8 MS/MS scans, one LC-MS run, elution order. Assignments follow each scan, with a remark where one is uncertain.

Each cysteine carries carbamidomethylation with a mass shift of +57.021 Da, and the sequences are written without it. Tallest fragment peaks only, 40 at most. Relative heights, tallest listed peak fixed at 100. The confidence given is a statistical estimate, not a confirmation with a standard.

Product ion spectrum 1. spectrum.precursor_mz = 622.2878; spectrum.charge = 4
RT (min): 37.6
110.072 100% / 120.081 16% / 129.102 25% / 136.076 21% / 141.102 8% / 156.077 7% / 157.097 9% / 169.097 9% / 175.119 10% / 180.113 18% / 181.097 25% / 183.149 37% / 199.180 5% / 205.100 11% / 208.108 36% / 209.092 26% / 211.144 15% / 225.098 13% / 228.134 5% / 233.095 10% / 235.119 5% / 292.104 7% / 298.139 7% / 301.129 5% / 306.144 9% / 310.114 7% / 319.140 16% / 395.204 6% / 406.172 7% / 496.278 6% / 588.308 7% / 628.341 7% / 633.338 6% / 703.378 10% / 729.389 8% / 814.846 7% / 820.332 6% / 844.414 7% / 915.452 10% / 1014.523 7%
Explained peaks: y2 = 319.140 | y3 = 406.172 | y7 = 820.332 | y15^2 = 814.846 | y2-H2O = 301.129 | b2-H2O = 208.108 | b2-NH3 = 209.092 | b3-NH3 = 306.144 | b7-H2O = 703.378 | internal PA-CO = 141.102 | internal PA = 169.097 | internal PL-CO = 183.149 | internal PL = 211.144 | internal HS = 225.098 | internal HP = 235.119 | internal PAE = 298.139 | internal GDH = 310.114 | internal PLLGD = 496.278 | internal PLLGDH = 633.338 | imm(H) = 110.072 | imm(Y) = 136.076
Peptide: QPPLLGDHPAEYGGPHGGYHSHY
Estimated confidence: 0.60

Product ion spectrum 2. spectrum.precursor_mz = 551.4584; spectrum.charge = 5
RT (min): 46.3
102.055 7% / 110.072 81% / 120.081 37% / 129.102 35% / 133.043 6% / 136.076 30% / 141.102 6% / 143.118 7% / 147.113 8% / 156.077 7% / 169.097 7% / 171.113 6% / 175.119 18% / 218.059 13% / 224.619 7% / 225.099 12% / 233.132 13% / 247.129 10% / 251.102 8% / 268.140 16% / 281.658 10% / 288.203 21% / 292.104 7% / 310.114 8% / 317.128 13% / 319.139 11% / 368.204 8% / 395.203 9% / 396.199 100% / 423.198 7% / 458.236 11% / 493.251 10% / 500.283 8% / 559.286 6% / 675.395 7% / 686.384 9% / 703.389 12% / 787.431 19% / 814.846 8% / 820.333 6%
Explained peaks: y2 = 319.139 | y7 = 820.333 | y15^2 = 814.846 | b2 = 268.140 | b3 = 396.199 | b4 = 493.251 | b4^2 = 247.129 | b6 = 703.389 | a3 = 368.204 | a6 = 675.395 | internal PA-CO = 141.102 | internal LG-CO = 143.118 | internal PA = 169.097 | internal LG = 171.113 | internal HS = 225.099 | internal GDH = 310.114 | internal LGDH = 423.198 | imm(E) = 102.055 | imm(H) = 110.072 | imm(Y) = 136.076
Peptide: (-17.03)-QRQPPLLGDHPAEYGGPHGGYHSHY
Estimated confidence: 0.90

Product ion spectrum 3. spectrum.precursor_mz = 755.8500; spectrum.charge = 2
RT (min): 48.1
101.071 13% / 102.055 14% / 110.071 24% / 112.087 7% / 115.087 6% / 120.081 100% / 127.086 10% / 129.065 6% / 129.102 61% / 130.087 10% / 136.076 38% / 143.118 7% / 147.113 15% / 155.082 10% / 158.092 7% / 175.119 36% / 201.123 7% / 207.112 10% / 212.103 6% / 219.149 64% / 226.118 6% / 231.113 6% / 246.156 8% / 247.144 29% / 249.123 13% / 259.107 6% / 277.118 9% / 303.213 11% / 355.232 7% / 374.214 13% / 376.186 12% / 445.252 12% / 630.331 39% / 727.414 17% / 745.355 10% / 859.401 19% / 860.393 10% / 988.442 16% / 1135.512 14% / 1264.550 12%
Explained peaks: y1 = 175.119 | y2 = 246.156 | y4 = 374.214 | y5 = 445.252 | y7 = 630.331 | y8 = 745.355 | y9 = 859.401 | y10 = 988.442 | y11 = 1135.512 | y12 = 1264.550 | b2 = 247.144 | b3 = 376.186 | y1-NH3 = 158.092 | a2 = 219.149 | internal AG = 129.065 | internal EF-CO = 249.123 | internal EF-H2O = 259.107 | internal EF = 277.118 | imm(Q) = 101.071 | imm(E) = 102.055 | imm(R-NH3) = 112.087 | imm(F) = 120.081
Peptide: FVEFENDGQAGAAR
Estimated confidence: 0.99

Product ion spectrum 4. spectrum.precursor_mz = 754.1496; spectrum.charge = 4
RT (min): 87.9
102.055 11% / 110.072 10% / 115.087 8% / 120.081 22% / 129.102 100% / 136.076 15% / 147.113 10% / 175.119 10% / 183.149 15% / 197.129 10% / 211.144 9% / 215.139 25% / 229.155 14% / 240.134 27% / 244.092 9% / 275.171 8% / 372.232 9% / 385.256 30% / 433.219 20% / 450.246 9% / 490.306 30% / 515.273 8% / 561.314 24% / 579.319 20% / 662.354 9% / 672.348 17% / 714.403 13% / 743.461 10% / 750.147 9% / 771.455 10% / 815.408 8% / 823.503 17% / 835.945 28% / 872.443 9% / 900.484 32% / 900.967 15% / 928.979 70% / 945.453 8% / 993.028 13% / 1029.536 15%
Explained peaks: y2 = 229.155 | y3 = 385.256 | y7 = 823.503 | y8^2 = 490.306 | y12^2 = 714.403 | y15^2 = 835.945 | y17^2 = 928.979 | y18^2 = 993.028 | y18^3 = 662.354 | b3 = 433.219 | b4 = 561.314 | b6 = 771.455 | b8 = 1029.536 | b8^2 = 515.273 | b9^2 = 579.319 | b11^2 = 672.348 | y2-H2O = 211.144 | a6 = 743.461 | internal GEG = 244.092 | imm(E) = 102.055 | imm(F) = 120.081
Peptide: RFEKPLEEKGEGGEFSVDRPIIDRPI
Estimated confidence: 0.90

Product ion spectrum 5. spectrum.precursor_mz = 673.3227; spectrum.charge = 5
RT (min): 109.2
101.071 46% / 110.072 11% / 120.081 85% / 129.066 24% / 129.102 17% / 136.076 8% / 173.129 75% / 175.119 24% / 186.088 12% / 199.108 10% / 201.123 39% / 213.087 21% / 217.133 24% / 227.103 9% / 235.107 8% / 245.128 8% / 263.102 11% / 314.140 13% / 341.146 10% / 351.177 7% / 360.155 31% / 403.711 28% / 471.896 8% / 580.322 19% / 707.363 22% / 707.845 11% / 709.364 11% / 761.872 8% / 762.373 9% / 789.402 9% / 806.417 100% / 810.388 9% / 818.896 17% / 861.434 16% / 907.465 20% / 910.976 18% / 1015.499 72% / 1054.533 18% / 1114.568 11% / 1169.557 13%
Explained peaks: y1 = 175.119 | y4 = 580.322 | y5 = 709.364 | y6 = 806.417 | y6^2 = 403.711 | y7 = 907.465 | y8 = 1054.533 | y9 = 1169.557 | y11^3 = 471.896 | b2 = 129.066 | b3 = 186.088 | b15^2 = 761.872 | b16^2 = 818.896 | b16-NH3^2 = 810.388 | a2 = 101.071 | internal TP = 199.108 | internal PD = 213.087 | internal PF-CO = 217.133 | internal PE = 227.103 | internal FD-CO = 235.107 | internal PF = 245.128 | internal FD = 263.102 | internal PEN = 341.146 | internal PFD = 360.155 | imm(H) = 110.072 | imm(F) = 120.081 | imm(Y) = 136.076 | b15^2 M+1 = 762.373
Peptide: GAGGALFVHRDTPENNPDTPFDFTPENYKR
Estimated confidence: 0.90

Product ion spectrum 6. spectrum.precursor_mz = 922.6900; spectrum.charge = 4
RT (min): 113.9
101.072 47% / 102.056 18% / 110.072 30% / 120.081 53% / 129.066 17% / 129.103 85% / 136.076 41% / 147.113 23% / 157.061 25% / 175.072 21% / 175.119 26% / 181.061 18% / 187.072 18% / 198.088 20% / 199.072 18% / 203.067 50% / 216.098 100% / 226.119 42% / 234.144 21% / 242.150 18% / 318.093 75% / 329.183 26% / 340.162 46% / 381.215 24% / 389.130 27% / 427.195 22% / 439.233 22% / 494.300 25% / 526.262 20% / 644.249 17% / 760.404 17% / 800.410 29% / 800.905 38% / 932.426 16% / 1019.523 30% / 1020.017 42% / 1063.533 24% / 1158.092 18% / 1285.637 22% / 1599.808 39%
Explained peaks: y1 = 147.113 | y2 = 234.144 | y3 = 381.215 | y4 = 494.300 | y6 = 760.404 | y13 = 1599.808 | y13^2 = 800.410 | y17^2 = 1020.017 | y18^2 = 1063.533 | y22^2 = 1285.637 | b2 = 203.067 | b3 = 318.093 | b4 = 389.130 | y1-H2O = 129.103 | b7-H2O = 644.249 | a2 = 175.072 | internal DA = 187.072 | internal SQ-H2O = 198.088 | internal SQ = 216.098 | internal PQ = 226.119 | internal QI = 242.150 | internal SQI = 329.183 | imm(Q) = 101.072 | imm(E) = 102.056 | imm(H) = 110.072 | imm(F) = 120.081 | y13^2 M+1 = 800.905
Peptide: SDDASSVSQIQSQTQSPQN(+0.98)VPEKLEENHELFSK
Estimated confidence: 0.45
Other contenders: SDDASSVSQIQSQTQSPQ(+0.98)NVPEKLEENHELFSK (0.35)
Too few site-determining ions to place the modification firmly.

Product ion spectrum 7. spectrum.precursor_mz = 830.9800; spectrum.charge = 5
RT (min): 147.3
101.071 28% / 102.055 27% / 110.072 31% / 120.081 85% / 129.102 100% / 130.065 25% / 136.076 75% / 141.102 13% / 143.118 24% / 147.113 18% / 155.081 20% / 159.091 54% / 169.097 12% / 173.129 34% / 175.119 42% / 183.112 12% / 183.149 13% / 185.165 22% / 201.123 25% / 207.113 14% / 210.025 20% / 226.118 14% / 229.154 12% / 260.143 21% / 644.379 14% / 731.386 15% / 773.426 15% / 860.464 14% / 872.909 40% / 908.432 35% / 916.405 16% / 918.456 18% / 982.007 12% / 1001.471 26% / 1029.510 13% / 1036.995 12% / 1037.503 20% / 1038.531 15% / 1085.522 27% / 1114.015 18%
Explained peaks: y1 = 175.119 | y5 = 644.379 | y6 = 773.426 | y14^2 = 872.909 | y15^2 = 908.432 | y16^2 = 1001.471 | y17^2 = 1036.995 | y18^2 = 1085.522 | y19^2 = 1114.015 | y7-H2O = 918.456 | a1 = 102.055 | internal PA-CO = 141.102 | internal GP = 155.081 | internal PA = 169.097 | internal IS-CO = 173.129 | internal IS-H2O = 183.112 | internal IS = 201.123 | internal GPA = 226.118 | imm(Q) = 101.071 | imm(F) = 120.081 | imm(Y) = 136.076 | imm(W) = 159.091 | y17^2 M+1 = 1037.503
Peptide: EDEDNKKDDGISFSNQTGPAWAGSERDYTYEELLNR with an M+1 precursor
Estimated confidence: 0.90

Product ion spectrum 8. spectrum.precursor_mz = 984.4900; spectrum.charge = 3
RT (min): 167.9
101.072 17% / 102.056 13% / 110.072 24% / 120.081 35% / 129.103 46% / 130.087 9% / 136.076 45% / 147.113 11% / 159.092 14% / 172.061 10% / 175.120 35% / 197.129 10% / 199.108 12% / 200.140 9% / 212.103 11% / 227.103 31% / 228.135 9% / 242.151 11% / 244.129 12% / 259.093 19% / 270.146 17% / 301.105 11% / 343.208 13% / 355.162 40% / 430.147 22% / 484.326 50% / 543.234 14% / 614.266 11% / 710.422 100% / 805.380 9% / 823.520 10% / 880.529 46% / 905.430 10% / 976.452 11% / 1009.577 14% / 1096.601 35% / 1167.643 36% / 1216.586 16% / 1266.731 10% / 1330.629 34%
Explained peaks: y1 = 175.120 | y4 = 484.326 | y6 = 710.422 | y8 = 880.529 | y9 = 1009.577 | y10 = 1096.601 | y11 = 1167.643 | b12 = 1216.586 | b13 = 1330.629 | b3-H2O = 270.146 | internal PV = 197.129 | internal PE-CO = 199.108 | internal NP = 212.103 | internal PE = 227.103 | internal EE = 259.093 | imm(E) = 102.056
Peptide: SSLAEEAARATENPEQ(+0.98)VASEGLPEPVLR
Estimated confidence: 0.85

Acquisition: The biological material was derived from Homo sapiens. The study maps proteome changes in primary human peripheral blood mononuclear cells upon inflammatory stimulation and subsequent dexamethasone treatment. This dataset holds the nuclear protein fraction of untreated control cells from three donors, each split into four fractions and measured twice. Conditions of this sample: material: peripheral blood mononuclear cells; treatment: untreated control; extract: nuclear proteins; method: Q Exactive LC-MS/MS. The fragmentation method was HCD.